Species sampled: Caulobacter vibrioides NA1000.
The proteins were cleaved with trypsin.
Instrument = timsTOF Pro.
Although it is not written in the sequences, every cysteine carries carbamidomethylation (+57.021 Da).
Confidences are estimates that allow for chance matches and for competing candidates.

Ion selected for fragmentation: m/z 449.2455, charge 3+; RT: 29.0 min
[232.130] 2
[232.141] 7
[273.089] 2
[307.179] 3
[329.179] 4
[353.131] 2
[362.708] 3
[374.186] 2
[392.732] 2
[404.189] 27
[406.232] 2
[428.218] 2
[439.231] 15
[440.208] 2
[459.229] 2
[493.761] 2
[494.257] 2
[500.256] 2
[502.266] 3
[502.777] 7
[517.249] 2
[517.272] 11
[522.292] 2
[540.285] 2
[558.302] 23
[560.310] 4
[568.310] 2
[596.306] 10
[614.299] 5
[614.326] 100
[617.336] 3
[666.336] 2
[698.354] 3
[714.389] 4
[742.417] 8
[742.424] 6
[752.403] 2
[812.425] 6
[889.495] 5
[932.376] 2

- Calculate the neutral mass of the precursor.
  The value is 1344.715 Da, the product of (m/z − 1.00728) and 3.

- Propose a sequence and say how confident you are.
  QTLNFKPLGDGR - very strong, 99%

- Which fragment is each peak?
  y2	232.141
y4	404.189
y5	517.272
y6	614.326
y7	742.424
y8	889.495
y9++	502.266
y7-H2O++	362.708
y9-NH3++	493.761
b4-H2O	439.231
b4-NH3	440.208
b6-H2O	714.389
b7-NH3	812.425
b7-H2O++	406.232

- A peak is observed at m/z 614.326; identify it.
  m/z 614.326 is identified as y6, representing the last 6 residues (PLGDGR), charge 1+.